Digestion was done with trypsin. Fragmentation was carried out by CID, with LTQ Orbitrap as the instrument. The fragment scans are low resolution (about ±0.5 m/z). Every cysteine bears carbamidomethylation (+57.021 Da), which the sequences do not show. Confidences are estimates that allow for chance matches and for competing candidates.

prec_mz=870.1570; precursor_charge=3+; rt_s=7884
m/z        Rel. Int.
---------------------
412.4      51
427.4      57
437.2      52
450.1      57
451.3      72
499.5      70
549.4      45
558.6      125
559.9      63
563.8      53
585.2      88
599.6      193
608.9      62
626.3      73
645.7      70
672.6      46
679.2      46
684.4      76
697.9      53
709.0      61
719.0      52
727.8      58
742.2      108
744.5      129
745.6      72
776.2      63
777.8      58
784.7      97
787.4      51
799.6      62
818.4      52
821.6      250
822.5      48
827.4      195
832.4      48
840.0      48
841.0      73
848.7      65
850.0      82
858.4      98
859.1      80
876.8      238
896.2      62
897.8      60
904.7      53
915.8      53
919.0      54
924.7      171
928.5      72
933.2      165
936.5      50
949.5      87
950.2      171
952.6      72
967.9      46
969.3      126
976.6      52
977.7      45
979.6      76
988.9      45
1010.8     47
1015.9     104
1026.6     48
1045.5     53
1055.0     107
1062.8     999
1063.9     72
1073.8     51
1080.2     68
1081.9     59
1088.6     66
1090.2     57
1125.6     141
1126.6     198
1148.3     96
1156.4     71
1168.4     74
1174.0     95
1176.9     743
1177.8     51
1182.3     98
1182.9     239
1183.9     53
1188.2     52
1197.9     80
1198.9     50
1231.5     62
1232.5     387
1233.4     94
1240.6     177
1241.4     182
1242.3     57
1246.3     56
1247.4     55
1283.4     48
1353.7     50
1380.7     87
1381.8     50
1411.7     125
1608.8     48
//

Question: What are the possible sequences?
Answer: KQGGNPEAVSSAVADRLAISVGAALVK
Certainty: high
Runners-up: none in contention

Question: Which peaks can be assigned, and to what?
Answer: 558.6 (y_6) | 599.6 (y_12^2) | 742.2 (y_15^2) | 744.5 (y_8) | 745.6 (y_8 iso1) | 777.8 (y_16^2) | 784.7 (b_16^2) | 841.0 (b_17^2) | 876.8 (b_18^2) | 933.2 (b_19^2) | 949.5 (y_20^2) | 976.6 (b_20^2) | 1055.0 (b_22^2) | 1062.8 (y_22^2) | 1090.2 (b_23^2) | 1125.6 (b_24^2) | 1126.6 (b_12) | 1148.3 (y_24^2) | 1176.9 (y_25^2) | 1182.3 (b_25^2) | 1197.9 (y_12) | 1198.9 (y_12 iso1) | 1240.6 (y_26^2) | 1411.7 (b_15)

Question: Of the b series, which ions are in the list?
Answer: b12, b15, b16, b17, b18, b19, b20, b22, b23, b24 and b25.

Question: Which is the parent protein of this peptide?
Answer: Transaldolase (talB, A0A2K9Z8U3, Rhizobium leguminosarum), residues 61 to 87; number of other genes with the same peptide: 1.

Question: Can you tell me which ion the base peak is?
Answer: m/z 1062.8 is assigned as y_22^2, that is, the last 22 residues (PEAVSSAVADRLAISVGAALVK), charge 2+.

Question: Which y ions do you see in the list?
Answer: y6, y8, y12, y15, y16, y20, y22, y24, y25 and y26.